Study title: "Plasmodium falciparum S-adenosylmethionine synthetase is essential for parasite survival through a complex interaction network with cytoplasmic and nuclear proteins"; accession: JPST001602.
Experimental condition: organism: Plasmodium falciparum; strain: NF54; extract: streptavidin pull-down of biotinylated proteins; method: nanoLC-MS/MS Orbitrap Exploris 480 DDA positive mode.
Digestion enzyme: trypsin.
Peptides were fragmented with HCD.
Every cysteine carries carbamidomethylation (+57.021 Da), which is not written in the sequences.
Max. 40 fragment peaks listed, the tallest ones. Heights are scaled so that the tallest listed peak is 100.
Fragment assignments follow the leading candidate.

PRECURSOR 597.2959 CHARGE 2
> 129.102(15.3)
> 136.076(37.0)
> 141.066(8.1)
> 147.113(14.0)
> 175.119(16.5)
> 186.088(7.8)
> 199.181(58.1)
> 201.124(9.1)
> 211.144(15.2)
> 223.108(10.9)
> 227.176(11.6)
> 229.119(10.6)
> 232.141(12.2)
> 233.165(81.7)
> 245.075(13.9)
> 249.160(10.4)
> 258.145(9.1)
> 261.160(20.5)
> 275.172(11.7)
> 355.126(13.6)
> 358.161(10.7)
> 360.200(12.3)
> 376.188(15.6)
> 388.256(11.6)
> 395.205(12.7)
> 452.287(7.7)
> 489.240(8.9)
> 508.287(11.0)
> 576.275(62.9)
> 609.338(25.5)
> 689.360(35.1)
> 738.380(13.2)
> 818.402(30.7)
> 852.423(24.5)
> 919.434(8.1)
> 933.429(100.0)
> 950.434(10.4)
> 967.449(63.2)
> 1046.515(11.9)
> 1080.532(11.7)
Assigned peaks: 175.12 = y1 +R, 360.20 = y3 +AN, 489.24 = y4 +E, 576.28 = y5 +S, 689.36 = y6 +I, 818.40 = y7 +E, 933.43 = y8 +D, 1046.52 = y9 +L, 261.16 = b2 +FL, 376.19 = b3 +D, 233.17 = a2, 186.09 = int. AN, 201.12 = int. IS, 229.12 = int. LD, 245.08 = int. DE, 358.16 = int. LDE
Top candidate: FLDEISEANR
How sure: 0.99
Molecular formula: C51H80N14O19
Intensity explained: 51%
Bond coverage: 8 of 9
Observed mass: 1192.577 Da
Order not shown by the fragments: A8-N9